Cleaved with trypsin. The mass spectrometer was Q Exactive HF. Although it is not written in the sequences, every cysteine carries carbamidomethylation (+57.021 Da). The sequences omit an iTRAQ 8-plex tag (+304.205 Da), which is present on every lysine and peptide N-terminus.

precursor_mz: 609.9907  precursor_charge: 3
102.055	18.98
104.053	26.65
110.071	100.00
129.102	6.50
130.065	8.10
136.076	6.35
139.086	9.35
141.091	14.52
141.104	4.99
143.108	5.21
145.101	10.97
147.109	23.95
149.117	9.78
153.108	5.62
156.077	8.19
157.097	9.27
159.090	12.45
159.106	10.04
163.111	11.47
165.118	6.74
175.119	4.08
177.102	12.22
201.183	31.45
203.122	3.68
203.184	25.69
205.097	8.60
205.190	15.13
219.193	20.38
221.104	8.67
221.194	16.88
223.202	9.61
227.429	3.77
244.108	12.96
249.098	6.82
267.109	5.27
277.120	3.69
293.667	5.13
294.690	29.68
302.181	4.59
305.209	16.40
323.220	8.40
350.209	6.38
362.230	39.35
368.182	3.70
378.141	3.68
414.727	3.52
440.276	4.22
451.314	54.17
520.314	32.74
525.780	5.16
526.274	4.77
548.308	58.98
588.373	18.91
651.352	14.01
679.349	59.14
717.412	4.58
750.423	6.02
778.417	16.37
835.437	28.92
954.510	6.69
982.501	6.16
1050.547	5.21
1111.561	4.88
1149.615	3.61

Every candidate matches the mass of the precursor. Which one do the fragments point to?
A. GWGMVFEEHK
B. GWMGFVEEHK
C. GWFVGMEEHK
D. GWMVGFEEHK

Answer: D

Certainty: 99%
Peak identities:
- Imm-E, 102.055
- Imm-M, 104.053
- Imm-H, 110.071
- internal VG-CO, 129.102
- internal VG, 157.097
- Imm-W, 159.090
- internal GF-CO, 177.102
- internal GF, 205.097
- internal EH-H2O, 249.098
- internal EH, 267.109
- y2++, 294.690
- whole tag, 305.209
- y3-H2O++, 350.209
- b1, 362.230
- y4-H2O++, 414.727
- y1, 451.314
- a2, 520.314
- y6++, 525.780
- b2, 548.308
- y2, 588.373
- a3, 651.352
- b3, 679.349
- y3, 717.412
- a4, 750.423
- b4, 778.417
- b5, 835.437
- a6, 954.510
- b6, 982.501
- y6, 1050.547
- b7, 1111.561
- y7, 1149.615